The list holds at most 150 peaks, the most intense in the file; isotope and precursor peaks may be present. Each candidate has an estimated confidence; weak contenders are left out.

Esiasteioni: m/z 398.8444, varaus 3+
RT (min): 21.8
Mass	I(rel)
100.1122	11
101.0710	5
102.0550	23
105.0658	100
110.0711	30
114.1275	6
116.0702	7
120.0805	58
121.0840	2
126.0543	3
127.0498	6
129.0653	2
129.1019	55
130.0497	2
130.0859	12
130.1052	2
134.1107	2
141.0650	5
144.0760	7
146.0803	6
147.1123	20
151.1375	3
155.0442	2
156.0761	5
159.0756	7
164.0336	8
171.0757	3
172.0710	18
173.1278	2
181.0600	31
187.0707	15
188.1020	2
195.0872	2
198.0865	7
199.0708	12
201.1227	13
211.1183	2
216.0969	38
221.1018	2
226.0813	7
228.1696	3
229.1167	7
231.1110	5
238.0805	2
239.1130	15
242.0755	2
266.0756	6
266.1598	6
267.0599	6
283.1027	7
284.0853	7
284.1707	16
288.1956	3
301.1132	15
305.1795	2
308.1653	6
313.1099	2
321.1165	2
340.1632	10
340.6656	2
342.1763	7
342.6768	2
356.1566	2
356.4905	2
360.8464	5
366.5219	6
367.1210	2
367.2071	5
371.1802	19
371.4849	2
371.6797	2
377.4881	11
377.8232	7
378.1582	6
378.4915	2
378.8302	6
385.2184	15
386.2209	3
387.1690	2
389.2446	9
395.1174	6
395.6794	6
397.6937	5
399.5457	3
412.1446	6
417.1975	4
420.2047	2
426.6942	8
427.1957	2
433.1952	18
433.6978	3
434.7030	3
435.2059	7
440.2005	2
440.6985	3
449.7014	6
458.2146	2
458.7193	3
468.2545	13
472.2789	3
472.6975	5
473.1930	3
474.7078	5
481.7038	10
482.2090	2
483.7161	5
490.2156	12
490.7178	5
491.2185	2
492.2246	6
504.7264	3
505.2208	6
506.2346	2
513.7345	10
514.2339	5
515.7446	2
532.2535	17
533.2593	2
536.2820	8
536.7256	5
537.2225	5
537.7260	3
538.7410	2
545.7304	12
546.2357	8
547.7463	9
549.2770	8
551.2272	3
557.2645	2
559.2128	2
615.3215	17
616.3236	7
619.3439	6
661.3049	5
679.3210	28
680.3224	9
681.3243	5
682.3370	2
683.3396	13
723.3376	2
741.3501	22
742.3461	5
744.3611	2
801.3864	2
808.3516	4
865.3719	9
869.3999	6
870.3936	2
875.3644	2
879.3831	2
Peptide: SQNGEFM(+15.99)THK
Probability: 99%
Other contenders: none in contention
Modified residues: oxidation on M7 | Molecular formula: C49H75N15O18S | Monoisotopic mass: 1193.5135 Da | Precursor error: -1.8 ppm | Intensity explained: 45% | Bonds covered: 7 of 9 | Source protein: Caldesmon (CALD1, Q05682) | Taxon: Homo sapiens
Fragment annotation:
101.0710 → imm Q
102.0550 → imm E
110.0711 → imm H
120.0805 → imm F
121.0840 → imm F 13C
129.1019 → y1-18
130.0859 → y1-17
130.1052 → y1-18 13C
147.1123 → y1
188.1020 → a2
198.0865 → b2-18
199.0708 → b2-17
216.0969 → b2
266.1598 → y2-18
283.1027 → internal NGE-18
284.1707 → y2
301.1132 → internal NGE
308.1653 → y5-64(2+)
313.1099 → b3-17
340.1632 → y5(2+)
340.6656 → y5(2+) 13C
367.2071 → y3-18
385.2184 → y3
386.2209 → y3 13C
395.6794 → y6-18(2+)
433.1952 → y7(2+)
433.6978 → y7(2+) 13C
458.2146 → y8-64(2+)
468.2545 → y4-64
481.7038 → y8-17(2+)
482.2090 → y8-17(2+) 13C
490.2156 → y8(2+)
490.7178 → y8(2+) 13C
491.2185 → y8(2+) 13C2
532.2535 → y4
533.2593 → y4 13C
545.7304 → y9-17(2+)
546.2357 → y9-17(2+) 13C
615.3215 → y5-64
616.3236 → y5-64 13C
661.3049 → y5-18
679.3210 → y5
680.3224 → y5 13C
681.3243 → y5 13C2
744.3611 → y6-64
801.3864 → y7-64

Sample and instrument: Species: Homo sapiens. Conditions of this sample: material: cultured cells; method: SILAC triplex (light, medium, heavy), Q Exactive HCD DDA; mixed cell types: embryonic stem cells, embryonic stem cell-derived MSC, bone marrow-derived MSC; extract: chromatin-bound protein fraction; fraction: 8. Digestion was done with trypsin. Fragmented using HCD.